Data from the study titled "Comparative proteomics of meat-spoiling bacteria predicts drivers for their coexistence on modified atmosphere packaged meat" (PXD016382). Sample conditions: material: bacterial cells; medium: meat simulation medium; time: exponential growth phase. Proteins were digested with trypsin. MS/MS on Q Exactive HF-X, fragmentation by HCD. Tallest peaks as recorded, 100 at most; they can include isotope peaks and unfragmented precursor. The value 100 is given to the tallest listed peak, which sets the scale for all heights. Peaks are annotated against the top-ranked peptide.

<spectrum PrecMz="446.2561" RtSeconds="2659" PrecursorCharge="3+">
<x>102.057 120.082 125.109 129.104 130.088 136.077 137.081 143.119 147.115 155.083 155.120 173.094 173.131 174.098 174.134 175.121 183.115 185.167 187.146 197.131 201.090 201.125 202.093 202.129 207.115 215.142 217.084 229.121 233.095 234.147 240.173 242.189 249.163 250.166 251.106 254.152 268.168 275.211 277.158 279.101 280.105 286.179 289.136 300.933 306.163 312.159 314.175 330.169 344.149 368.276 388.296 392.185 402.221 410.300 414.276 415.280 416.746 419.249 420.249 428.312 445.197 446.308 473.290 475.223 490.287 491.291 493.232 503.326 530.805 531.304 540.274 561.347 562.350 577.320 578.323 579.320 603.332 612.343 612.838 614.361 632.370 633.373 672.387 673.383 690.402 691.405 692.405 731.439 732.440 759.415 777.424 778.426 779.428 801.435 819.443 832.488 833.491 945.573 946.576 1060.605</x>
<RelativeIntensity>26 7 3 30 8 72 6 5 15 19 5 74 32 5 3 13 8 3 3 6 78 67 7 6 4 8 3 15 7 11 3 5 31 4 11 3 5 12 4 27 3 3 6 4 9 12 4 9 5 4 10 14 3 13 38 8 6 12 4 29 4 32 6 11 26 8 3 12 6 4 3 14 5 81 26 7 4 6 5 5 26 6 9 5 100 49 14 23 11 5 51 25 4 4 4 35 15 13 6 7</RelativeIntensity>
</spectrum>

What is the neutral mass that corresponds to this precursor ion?
1335.746 Da = 3 × (m/z − 1.00728).

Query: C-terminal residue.
K = lysine.

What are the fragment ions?
* 147.115 = y1
* 275.211 = y2
* 388.296 = y3
* 503.326 = y4
* 632.370 = y5
* 731.439 = y6
* 832.488 = y7
* 416.746 = y7^2
* 945.573 = y8
* 473.290 = y8^2
* 1060.605 = y9
* 530.805 = y9^2
* 612.343 = y10^2
* 277.158 = b2
* 392.185 = b3
* 129.104 = y1-H2O
* 130.088 = y1-NH3
* 614.361 = y5-H2O
* 603.332 = y10-H2O^2
* 249.163 = a2
* 312.159 = int. DLT-H2O
* 330.169 = int. DLT
* 344.149 = int. VED
* 445.197 = int. TVED
* 493.232 = int. YDLT
* 102.057 = imm. E
* 136.077 = imm. Y
* 137.081 = imm. Y 13C
* 250.166 = a2 13C
* 531.304 = y9^2 13C
* 633.373 = y5 13C
* 732.440 = y6 13C
* 833.491 = y7 13C
* 946.576 = y8 13C

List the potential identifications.
1. IYDLTVEDLKK (near certain, 99%)
Probably mixed in: AELSALMR [z=2] - y1 175.121, b2 201.090, y2 306.163, b3 314.175, y3 419.249, y4 490.287, y5 577.320, y6 690.402